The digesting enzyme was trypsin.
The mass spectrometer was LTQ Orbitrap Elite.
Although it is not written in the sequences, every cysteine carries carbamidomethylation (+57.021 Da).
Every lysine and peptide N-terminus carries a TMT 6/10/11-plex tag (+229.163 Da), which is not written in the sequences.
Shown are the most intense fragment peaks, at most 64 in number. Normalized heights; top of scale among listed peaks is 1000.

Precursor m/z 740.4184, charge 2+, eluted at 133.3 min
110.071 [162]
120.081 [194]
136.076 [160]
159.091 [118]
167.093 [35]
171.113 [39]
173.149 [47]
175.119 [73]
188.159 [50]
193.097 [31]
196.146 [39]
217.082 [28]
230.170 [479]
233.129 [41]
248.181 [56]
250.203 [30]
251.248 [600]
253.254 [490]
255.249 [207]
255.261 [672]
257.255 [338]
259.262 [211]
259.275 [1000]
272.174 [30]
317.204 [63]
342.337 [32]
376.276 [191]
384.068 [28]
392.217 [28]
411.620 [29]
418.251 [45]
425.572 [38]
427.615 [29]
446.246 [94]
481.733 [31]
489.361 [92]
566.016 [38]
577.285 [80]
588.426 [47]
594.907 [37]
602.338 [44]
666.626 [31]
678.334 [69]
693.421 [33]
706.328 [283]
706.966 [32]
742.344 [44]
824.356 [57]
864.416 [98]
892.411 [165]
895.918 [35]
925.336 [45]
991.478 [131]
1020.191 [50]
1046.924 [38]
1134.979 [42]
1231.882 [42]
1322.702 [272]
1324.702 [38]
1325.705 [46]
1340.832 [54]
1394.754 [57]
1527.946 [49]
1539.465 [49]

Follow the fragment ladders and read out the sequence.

The precursor's neutral mass is 1478.822 Da, given m/z 740.4184 and charge 2+.

y series (read from the C-terminus; start 19.018, water plus a proton):
y1 376.276: +357.258 = K(+229.16)
y2 489.361: +113.085 = L/I
y3 588.426: +99.065 = V
Step from the final y ion to the whole peptide (MH+): 891.40 = an open gap

b ladder (N-terminus first), start = proton (1.007):
b1 317.204: +316.197 = S with the terminal +229.16
b2 446.246: +129.042 = E
b3 577.285: +131.039 = M
b4 706.328: +129.043 = E
b5 892.411: +186.083 = W
b6 991.478: +99.067 = V
Between the last b ion and the whole peptide (MH+ - H2O): 470.34 = perhaps K(+229.16) + L/I (order unknown)

Peptide match SEMEWVIK; calc. mass 1478.821 Da. Note that the steps do not separate L from I.

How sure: 99%
Fragment ions: 230.170: whole tag, 706.328: b4, 376.276: y1, 892.411: b5, 991.478: b6, 159.091: immonium W, 864.416: a5, 446.246: b2, 489.361: y2, 577.285: b3, 678.334: a4, 317.204: b1, 588.426: y3, 418.251: a2